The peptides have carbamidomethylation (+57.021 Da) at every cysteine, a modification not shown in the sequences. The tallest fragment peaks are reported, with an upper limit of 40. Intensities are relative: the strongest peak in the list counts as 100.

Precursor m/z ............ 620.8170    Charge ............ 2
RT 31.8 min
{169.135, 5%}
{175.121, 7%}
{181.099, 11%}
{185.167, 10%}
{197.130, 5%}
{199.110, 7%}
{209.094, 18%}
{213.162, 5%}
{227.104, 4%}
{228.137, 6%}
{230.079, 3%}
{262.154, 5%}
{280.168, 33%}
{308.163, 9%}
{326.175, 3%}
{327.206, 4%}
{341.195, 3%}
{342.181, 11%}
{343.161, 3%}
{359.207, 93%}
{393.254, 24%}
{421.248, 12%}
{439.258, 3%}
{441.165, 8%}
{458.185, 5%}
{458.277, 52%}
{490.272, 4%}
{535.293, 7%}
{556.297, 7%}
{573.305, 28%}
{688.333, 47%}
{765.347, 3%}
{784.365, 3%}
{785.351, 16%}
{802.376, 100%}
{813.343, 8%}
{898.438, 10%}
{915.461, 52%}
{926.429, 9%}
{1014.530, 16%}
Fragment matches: 169.135 [int PV-CO] | 175.121 [y1] | 185.167 [int VL-CO] | 197.130 [int PV] | 199.110 [a2] | 209.094 [b2-H2O] | 213.162 [int VL] | 227.104 [b2] | 228.137 [int LN] | 230.079 [int ND] | 262.154 [y2] | 308.163 [b3-H2O] | 326.175 [b3] | 327.206 [int VLN] | 341.195 [y3-H2O] | 342.181 [y3-NH3] | 359.207 [y3] | 421.248 [b4-H2O] | 439.258 [b4] | 458.277 [y4] | 535.293 [b5-H2O] | 556.297 [y10^2+] | 573.305 [y5] | 688.333 [y6] | 765.347 [b7-H2O] | 784.365 [y7-H2O] | 785.351 [y7-NH3] | 802.376 [y7] | 898.438 [y8-NH3] | 915.461 [y8] | 1014.530 [y9]
Sequence: EPVLNDDVPSR
Assignment confidence: 0.99
Next best: none close
Mods: none
Theoretical neutral mass: 1239.6095 Da
Error: +8.0 ppm
Bonds covered: 10 of 10
Protein: Flavin-containing monooxygenase 2 (FMO2, Q99518)
Location: 281-291
Neutral mass: 1239.619 Da
Order not fixed by the main ion series: none

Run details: Sample from Homo sapiens. Protease: trypsin. Fragmentation mode: HCD.